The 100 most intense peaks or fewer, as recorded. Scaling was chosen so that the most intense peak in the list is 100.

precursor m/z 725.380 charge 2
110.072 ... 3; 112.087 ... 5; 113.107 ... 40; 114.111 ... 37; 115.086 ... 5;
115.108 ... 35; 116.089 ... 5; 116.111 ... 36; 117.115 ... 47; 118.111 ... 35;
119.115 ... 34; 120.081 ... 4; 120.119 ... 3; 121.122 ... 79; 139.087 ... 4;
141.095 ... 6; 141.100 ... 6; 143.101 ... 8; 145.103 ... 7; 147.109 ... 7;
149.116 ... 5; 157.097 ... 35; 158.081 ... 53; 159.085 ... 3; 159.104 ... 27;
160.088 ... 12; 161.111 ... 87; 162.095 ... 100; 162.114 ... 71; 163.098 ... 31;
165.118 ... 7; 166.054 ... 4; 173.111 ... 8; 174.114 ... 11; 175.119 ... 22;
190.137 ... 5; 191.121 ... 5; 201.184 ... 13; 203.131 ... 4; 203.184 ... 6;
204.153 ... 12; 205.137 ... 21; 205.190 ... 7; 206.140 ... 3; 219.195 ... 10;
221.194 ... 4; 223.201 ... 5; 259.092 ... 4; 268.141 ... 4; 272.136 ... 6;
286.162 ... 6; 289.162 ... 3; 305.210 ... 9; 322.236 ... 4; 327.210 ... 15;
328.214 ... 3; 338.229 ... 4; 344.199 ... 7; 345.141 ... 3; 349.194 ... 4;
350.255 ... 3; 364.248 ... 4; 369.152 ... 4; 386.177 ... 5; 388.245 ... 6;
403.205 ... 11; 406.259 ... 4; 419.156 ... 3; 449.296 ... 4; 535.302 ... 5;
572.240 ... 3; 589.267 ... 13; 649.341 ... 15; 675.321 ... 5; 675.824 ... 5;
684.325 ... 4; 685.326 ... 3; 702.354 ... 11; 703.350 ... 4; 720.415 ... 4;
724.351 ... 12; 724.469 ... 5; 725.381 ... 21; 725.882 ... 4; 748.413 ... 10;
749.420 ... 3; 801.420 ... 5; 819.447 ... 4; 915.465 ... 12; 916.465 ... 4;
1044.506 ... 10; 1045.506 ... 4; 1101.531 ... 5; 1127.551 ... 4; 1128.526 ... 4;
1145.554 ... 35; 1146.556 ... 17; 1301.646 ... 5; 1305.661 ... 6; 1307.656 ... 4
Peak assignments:
  175.12 y1+
  289.16 y2+
  403.21 y3+
  589.27 y5+
  702.35 y6+
  801.42 y7+
  915.47 y8+
  1044.51 y9+
  406.26 b1+
  535.30 b2+
  649.34 b3+
  748.41 b4+
  272.14 y2-NH3+
  386.18 y3-NH3+
  572.24 y5-NH3+
  720.42 a4+
  725.38 precursor++
  112.09 immonium R-NH3
  305.21 intact tag
  113.11 tag reporter
  114.11 tag reporter
  115.11 tag reporter
  116.11 tag reporter
  117.12 tag reporter
  118.11 tag reporter
  119.12 tag reporter
  120.12 tag reporter
  121.12 tag reporter
  725.88 precursor++ iso1
  749.42 b4+ iso1
  916.47 y8+ iso1
  1045.51 y9+ iso1
Interpretation: (+304.21)-TQ(+0.98)NVLGENNR (prob. 99%)
Bond coverage: 8 of 9; Source protein: 40S ribosomal protein S3 (PTTT1_LOCUS48899, A0A8J9X6S6); Species: Phaeodactylum tricornutum; Neutral mass: 1448.745 Da; Order not shown by the fragments: G6-E7

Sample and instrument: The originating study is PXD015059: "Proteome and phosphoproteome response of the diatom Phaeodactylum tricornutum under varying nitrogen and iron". organism=Phaeodactylum tricornutum. The sample: material: cells. Proteolysis was carried out with trypsin. Acquisition was done on LTQ Orbitrap Velos.